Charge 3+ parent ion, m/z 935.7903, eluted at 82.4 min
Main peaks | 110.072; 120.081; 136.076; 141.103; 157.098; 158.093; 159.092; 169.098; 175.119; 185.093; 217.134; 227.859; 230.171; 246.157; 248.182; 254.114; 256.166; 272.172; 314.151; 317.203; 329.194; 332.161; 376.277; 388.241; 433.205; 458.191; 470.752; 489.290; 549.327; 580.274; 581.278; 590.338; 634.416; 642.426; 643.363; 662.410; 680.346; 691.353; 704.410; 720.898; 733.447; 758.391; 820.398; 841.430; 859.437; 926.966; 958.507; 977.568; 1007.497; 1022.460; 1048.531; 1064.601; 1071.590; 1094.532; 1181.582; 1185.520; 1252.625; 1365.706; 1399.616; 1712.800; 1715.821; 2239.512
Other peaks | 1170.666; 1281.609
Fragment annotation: [(120.081, "Imm-F"), (136.076, "Imm-Y"), (158.093, "y1-NH3"), (175.119, "y1"), (230.171, "tag ion"), (314.151, "int PFS-H2O"), (329.194, "y3"), (332.161, "int PFS"), (458.191, "int PSSAD"), (549.327, "b3"), (634.416, "a4"), (662.410, "b4"), (691.353, "y6"), (733.447, "b5"), (820.398, "y7"), (977.568, "b7"), (1022.460, "y9"), (1064.601, "b8"), (1185.520, "y10"), (1399.616, "y12")]
Putative peptide: (+229.16)-AFTLAPFSPSSADVYSDEAYQPGR
P(correct): 99%
PTMs: a TMT 6/10/11-plex tag on the N-terminus | Formula: C124[13C]4H186N29[15N]O41 | Precursor error: -0.2 ppm | Explained intensity: 44% | Cleavages seen: 12 of 23 | Neutral mass: 2804.349 Da | Order not shown by the fragments: A1-T3, P6-F7, P9-A12, D13-V14, S16-D17, A19-Q21, P22-G23

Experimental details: In terms of species, the sample is from Drosophila melanogaster. Sample details: extract: iPOND streptavidin pull-down of EdU-labelled nascent chromatin; multiplexed conditions: EdU pulse and thymidine chase replicates. The proteins were cleaved with trypsin. Method used for fragmentation: HCD.